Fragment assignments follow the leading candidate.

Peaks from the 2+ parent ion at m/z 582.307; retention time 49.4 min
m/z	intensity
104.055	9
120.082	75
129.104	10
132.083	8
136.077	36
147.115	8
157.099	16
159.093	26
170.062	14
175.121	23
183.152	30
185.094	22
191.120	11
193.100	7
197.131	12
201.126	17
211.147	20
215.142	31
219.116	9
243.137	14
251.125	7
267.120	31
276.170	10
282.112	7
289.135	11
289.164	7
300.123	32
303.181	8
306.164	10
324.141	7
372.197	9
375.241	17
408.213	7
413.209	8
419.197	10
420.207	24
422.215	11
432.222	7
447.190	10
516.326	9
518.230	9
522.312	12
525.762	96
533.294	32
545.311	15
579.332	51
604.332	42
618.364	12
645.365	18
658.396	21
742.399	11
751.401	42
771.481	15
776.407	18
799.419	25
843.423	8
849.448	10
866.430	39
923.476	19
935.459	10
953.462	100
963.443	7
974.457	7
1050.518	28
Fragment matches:
* 175.12 = y1+
* 289.16 = y2+
* 420.21 = y3+
* 533.29 = y4+
* 604.33 = y5+
* 751.40 = y6+
* 866.43 = y7+
* 953.46 = y8+
* 1050.52 = y9+
* 525.76 = y9++
* 211.15 = b2+
* 413.21 = b4+
* 935.46 = y8-H2O+
* 183.15 = a2+
* 157.10 = internal PS-CO
* 185.09 = internal PS
* 191.12 = internal FA-CO
* 219.12 = internal FA
* 282.11 = internal PSD-H2O
* 300.12 = internal PSD
* 447.19 = internal PSDF
* 518.23 = internal PSDFA
* 104.06 = immonium M
* 120.08 = immonium F
Match: LPSDFALMNR
Chance of being right: 99%
Calculated mass: 1162.5805 Da; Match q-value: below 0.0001; Order not fixed by the main ion series: none

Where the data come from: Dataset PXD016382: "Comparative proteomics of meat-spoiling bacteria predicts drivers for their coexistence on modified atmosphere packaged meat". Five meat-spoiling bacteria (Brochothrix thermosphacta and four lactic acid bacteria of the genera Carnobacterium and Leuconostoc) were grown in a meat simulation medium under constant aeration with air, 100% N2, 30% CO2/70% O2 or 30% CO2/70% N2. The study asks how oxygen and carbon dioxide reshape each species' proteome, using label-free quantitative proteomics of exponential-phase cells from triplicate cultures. The sample: material: bacterial cells; medium: meat simulation medium; time: exponential growth phase. Digestion of the proteins employed trypsin. Tandem mass spectra were obtained on Q Exactive HF-X by means of HCD fragmentation.